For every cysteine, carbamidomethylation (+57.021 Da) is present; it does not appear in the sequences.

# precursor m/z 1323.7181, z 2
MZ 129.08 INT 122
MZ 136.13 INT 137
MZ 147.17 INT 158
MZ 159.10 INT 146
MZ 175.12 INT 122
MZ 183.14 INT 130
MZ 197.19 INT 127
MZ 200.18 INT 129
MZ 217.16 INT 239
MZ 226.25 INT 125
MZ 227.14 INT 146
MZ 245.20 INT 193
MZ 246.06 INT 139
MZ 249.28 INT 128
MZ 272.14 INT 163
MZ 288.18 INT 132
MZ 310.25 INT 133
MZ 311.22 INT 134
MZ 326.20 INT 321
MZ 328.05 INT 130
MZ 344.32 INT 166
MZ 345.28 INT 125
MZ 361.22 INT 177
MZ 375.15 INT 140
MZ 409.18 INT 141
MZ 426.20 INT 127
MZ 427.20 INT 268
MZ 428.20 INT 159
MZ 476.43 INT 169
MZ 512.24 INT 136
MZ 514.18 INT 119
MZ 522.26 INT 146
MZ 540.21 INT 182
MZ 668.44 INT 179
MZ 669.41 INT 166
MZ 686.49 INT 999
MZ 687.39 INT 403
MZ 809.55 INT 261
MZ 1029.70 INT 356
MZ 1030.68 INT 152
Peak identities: y1 +K = 147.17; y3 +TL = 361.22; y4 +D = 476.43; y6 +PL = 686.49; y9 +PFV = 1029.70; b4 = 426.20; b8 = 809.55; y3-NH3 = 344.32; y6-H2O = 668.44; a1 or y1-H2O = 129.08; y6 iso1 = 687.39; y9 iso1 = 1030.68
Proposed peptide: RTPALAAQFASEFNIPFVPLDTLK
Probability correct: 90%
Lower-ranked matches: none found
Theoretical neutral mass: 2645.4217 Da; Error: -0.0 ppm; Share of listed intensity explained: 43%; Observed mass: 2645.422 Da

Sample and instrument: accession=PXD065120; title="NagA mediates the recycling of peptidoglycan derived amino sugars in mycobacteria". Species of origin: Mycolicibacterium smegmatis. Experimental condition: material: whole cells; medium: Middlebrook 7H9; time: mid-exponential phase (OD600 0.8); genotype: wild type. The peptides come from proteins digested with trypsin. Instrument: Orbitrap Fusion. Fragment masses are of low resolution, good to about 0.5 m/z.